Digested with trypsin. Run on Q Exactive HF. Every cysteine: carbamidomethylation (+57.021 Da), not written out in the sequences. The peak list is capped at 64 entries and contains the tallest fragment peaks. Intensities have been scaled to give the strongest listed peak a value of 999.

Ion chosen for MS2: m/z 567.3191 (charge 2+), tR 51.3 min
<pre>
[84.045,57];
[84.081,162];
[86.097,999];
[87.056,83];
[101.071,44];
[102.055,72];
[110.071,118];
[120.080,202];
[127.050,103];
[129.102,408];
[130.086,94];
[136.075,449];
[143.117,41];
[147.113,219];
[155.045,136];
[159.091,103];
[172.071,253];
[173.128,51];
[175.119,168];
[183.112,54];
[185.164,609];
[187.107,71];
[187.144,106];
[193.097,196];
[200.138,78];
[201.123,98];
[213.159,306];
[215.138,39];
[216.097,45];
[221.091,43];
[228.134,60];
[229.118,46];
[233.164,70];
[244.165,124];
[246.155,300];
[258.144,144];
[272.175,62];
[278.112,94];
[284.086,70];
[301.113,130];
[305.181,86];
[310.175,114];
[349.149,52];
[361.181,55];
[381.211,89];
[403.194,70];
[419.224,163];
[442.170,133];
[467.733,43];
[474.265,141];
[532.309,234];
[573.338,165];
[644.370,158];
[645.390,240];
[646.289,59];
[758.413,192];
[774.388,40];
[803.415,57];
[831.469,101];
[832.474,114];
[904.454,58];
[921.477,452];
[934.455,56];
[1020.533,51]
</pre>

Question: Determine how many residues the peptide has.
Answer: Its length is 10 residues.

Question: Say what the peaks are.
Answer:
- 175.12: y1 +R
- 246.16: y2 +A
- 361.18: y3 +D
- 474.27: y4 +L
- 573.34: y5 +V
- 644.37: y6 +A
- 758.41: y7 +N
- 921.48: y8 +Y
- 213.16: b2 +IV
- 904.45: y8-NH3
- 185.16: a2
- 201.12: int. LD-CO
- 229.12: int. LD
- 278.11: int. YN
- 349.15: int. YNA
- 86.10: imm(L/I)
- 87.06: imm(N)
- 136.08: imm(Y)

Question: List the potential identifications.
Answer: IVYNAVLDAR
Chance of being right: 0.99